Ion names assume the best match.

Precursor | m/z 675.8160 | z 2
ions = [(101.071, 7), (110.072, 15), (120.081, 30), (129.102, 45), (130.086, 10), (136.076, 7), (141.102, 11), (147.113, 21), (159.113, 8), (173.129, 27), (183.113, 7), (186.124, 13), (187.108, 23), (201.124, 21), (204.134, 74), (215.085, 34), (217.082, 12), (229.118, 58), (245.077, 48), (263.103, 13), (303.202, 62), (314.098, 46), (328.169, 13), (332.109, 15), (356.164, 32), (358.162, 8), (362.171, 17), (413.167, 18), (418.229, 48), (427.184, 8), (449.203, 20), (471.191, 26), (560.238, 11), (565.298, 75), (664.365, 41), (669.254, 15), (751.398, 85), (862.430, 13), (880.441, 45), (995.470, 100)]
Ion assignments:
- y1, 147.113
- y2, 204.134
- y3, 303.202
- y4, 418.229
- y5, 565.298
- y6, 664.365
- y7, 751.398
- y8, 880.441
- y9, 995.470
- b3, 356.164
- b4, 471.191
- y1-H2O, 129.102
- y1-NH3, 130.086
- y2-H2O, 186.124
- y2-NH3, 187.108
- y8-H2O, 862.430
- b6-H2O, 669.254
- a2, 215.085
- a3, 328.169
- int(ID-CO), 201.124
- int(ES), 217.082
- int(ID), 229.118
- int(DE), 245.077
- int(FD), 263.103
- int(DES-H2O), 314.098
- int(DES), 332.109
- int(IDE), 358.162
- int(VFD), 362.171
- int(SVFD), 449.203
- F immonium, 120.081
Suggested sequence: C[Pyro-carbamidomethyl]VIDESVFDVGK
Certainty: 0.70
Measured neutral mass: 1349.617 Da

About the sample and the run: The sample is from Schistosoma mansoni. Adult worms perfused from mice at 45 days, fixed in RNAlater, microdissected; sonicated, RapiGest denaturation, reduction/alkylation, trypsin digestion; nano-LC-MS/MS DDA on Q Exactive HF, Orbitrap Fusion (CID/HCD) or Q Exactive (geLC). Sample details: material: esophageal fragment; time: adult, 45 days after mouse infection. The digest was prepared with trypsin.